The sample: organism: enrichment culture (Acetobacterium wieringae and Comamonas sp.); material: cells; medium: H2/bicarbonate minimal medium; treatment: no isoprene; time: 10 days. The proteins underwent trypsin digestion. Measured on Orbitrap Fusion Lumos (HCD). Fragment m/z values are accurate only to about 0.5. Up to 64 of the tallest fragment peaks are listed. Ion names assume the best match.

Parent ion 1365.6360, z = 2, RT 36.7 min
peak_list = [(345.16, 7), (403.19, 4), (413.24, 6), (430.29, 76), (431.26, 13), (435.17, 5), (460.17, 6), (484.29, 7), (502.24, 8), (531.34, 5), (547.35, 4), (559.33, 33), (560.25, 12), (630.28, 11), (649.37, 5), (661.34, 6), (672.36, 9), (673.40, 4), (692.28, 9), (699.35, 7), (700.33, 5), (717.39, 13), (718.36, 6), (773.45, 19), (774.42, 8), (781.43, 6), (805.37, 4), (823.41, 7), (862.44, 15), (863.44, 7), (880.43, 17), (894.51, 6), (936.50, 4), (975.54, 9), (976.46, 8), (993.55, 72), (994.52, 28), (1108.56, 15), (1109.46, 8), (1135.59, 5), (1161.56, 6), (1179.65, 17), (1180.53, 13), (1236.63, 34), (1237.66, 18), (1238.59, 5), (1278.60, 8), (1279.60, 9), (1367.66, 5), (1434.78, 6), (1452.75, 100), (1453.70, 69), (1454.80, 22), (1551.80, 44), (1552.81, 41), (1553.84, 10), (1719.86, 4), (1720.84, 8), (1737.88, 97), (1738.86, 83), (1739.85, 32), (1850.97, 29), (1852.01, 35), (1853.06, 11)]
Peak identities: 430.29 (y4), 559.33 (y5 +E), 672.36 (y6 +I), 773.45 (y7 +T), 936.50 (y8 +Y), 1108.56 (y10 +DG), 1236.63 (y12 +GA), 1452.75 (y14 +SE), 1551.80 (y15 +V), 1737.88 (y16 +W), 1850.97 (y17 +I), 502.24 (b5), 630.28 (b6 +Q), 717.39 (b7 +S), 880.43 (b8 +Y), 1278.60 (b11 +IWV), 413.24 (y4-NH3), 1434.78 (y14-H2O), 484.29 (b5-H2O), 699.35 (b7-H2O), 862.44 (b8-H2O), 1161.56 (b10-H2O), 345.16 (a4), 975.54 (b9-H2O or y9-H2O), 993.55 (y9 or b9), 1179.65 (y11 or b10), 1720.84 (b16-NH3 or y16-NH3), 431.26 (y4 iso1), 560.25 (y5 iso1), 673.40 (y6 iso1), 718.36 (b7 iso1), 774.42 (y7 iso1), 1109.46 (y10 iso1), 1237.66 (y12 iso1), 1453.70 (y14 iso1), 1552.81 (y15 iso1), 1738.86 (y16 iso1), 1852.01 (y17 iso1)
Rank 1: AVDSEQSYIWVSEGADGYTIEPGTR
Certainty: 0.99
Lower-ranked matches: none
Mods: none
Monoisotopic mass: 2729.2457 Da
Share of listed intensity explained: 81%
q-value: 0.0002
Order taken from the database: A1-E5, S12-E13, G14-A15, D16-G17, P22-R25